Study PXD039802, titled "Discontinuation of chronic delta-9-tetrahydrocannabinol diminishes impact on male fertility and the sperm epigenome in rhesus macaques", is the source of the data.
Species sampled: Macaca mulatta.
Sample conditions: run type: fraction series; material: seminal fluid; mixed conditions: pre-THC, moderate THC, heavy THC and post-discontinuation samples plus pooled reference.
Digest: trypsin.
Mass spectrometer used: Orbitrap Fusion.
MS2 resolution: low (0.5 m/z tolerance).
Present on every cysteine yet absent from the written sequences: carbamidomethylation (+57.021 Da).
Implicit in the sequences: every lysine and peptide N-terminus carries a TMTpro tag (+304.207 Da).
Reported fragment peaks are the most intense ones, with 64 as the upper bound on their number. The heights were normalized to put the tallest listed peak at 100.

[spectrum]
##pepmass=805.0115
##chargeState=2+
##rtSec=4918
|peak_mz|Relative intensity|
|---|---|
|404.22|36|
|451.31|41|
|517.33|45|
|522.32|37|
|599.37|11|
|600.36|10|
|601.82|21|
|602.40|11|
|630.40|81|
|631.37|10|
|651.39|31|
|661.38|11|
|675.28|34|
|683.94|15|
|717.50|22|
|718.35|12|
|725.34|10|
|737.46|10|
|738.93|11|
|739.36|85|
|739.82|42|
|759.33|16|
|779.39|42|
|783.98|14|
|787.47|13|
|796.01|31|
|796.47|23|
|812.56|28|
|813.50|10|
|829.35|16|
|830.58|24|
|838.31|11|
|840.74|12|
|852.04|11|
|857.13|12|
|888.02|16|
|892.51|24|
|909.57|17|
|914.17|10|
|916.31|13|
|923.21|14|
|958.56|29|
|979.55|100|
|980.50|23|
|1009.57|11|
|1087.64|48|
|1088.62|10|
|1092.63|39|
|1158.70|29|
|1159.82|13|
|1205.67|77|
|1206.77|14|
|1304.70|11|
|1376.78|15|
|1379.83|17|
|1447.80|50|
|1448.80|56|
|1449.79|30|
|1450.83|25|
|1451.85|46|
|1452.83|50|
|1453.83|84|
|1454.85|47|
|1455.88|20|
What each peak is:
mz,ion
451.31,y1
522.32,y2
651.39,y3
779.39,y4
892.51,y5
979.55,y6
1092.63,y7
1205.67,y8
404.22,b1
517.33,b2
630.40,b3
717.50,b4
830.58,b5
958.56,b6
1087.64,b7
1158.70,b8
812.56,b5-18
602.40,a3
796.01,precursor-18^2
631.37,b3 iso1
718.35,b4 iso1
813.50,b5-18 iso1
980.50,y6 iso1
1088.62,b7 iso1
1159.82,b8 iso1
1206.77,y8 iso1
Proposed peptide: VLISLQEAK (0.99)
Mods: only the fixed ones; Formula: C61[13C]14H131N13[15N]4O20; Calculated mass: 1608.0107 Da; Matched intensity: 48%; Backbone bonds with an ion: 8 of 8; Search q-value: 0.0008; Measured neutral mass: 1608.008 Da; Specificity: one end was not made by the enzyme; Order not fixed by the main ion series: none